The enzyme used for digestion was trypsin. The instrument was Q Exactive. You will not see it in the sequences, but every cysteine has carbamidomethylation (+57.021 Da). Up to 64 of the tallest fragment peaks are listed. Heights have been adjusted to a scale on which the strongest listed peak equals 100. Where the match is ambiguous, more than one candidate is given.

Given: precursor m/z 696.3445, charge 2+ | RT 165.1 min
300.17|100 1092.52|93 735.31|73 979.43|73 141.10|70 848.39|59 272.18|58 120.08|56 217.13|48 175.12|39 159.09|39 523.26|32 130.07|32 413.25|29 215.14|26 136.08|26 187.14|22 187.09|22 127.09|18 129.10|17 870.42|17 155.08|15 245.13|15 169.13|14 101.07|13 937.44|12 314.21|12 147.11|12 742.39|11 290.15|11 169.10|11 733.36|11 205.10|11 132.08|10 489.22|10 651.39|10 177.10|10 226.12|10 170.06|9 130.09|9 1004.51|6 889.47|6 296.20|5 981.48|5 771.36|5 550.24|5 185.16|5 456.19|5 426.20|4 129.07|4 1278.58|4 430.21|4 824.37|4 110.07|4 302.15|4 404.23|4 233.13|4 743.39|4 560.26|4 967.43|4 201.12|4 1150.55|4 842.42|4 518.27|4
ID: LWLMLGQMEDR [99%]
Modifications: none
Error: +0.5 ppm
Share of listed intensity explained: 48%
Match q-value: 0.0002
Precursor neutral mass: 1390.674 Da
Residues whose order the peaks leave open: L1-W2, G6-E9
Peak labels: 101.07 imm(Q); 159.09 imm(W); 175.12 y1; 245.13 internal LM; 272.18 a2; 290.15 y2; 300.17 b2; 413.25 b3; 430.21 internal MLGQ; 735.31 y6; 848.39 y7; 979.43 y8; 1092.52 y9